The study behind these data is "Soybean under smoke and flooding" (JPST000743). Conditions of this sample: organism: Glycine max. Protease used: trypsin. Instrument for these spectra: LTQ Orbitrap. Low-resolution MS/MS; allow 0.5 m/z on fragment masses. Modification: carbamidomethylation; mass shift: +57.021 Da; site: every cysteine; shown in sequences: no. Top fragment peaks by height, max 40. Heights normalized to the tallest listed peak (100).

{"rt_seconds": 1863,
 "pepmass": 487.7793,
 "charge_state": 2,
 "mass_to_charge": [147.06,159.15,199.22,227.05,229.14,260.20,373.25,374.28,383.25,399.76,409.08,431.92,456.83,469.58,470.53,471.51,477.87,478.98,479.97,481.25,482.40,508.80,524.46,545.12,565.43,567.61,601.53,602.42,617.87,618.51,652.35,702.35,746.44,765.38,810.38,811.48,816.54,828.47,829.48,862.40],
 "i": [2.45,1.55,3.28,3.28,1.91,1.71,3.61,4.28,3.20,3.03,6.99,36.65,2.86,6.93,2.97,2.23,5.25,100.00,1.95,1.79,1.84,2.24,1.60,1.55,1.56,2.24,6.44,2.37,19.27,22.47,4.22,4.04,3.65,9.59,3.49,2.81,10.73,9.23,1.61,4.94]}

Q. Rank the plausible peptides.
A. GTNTLDLIK - high, 99%

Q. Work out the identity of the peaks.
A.
478.98,parent-H2O++
816.54,y7+
828.47,b8+
409.08,y7++
601.53,y5+
374.28,b4+
702.35,y6+
373.25,y3+
810.38,b8-H2O+
147.06,y1+
260.20,y2+
829.48,b8+ M+1
159.15,b2+

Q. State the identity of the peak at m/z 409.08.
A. The signal at m/z 409.08 corresponds to y7++, namely the last 7 residues (NTLDLIK), charge 2+.

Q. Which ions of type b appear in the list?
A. b2, b4 and b8.